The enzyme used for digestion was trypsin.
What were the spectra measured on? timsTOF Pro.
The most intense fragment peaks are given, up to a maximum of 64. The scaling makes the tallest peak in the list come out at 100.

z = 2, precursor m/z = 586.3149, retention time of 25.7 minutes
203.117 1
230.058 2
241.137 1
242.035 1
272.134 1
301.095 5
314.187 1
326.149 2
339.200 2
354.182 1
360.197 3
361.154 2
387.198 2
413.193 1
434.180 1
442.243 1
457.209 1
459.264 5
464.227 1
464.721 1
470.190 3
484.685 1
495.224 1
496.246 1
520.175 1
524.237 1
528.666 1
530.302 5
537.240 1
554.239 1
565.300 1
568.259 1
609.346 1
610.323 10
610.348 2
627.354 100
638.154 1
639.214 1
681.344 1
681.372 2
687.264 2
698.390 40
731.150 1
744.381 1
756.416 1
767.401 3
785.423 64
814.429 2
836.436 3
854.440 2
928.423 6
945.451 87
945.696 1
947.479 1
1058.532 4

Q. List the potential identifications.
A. IIC[Carbamidomethyl]SAPAVANR
Assignment confidence: near certain

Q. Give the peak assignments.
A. y_2-NH3 = 272.134 | int(APAV) = 339.200 | y_3 = 360.197 | int(IC[Carbamidomethyl]S) = 361.154 | y_4-NH3 = 442.243 | y_4 = 459.264 | y_9-H2O++ = 464.227 | y_9-NH3++ = 464.721 | y_5 = 530.302 | y_6-NH3 = 610.323 | y_6 = 627.354 | y_7 = 698.390 | y_8 = 785.423 | y_9-NH3 = 928.423 | y_9 = 945.451 | y_10 = 1058.532

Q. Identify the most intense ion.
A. The m/z 627.354 peak is y_6, meaning the last 6 residues (PAVANR), charge 1+.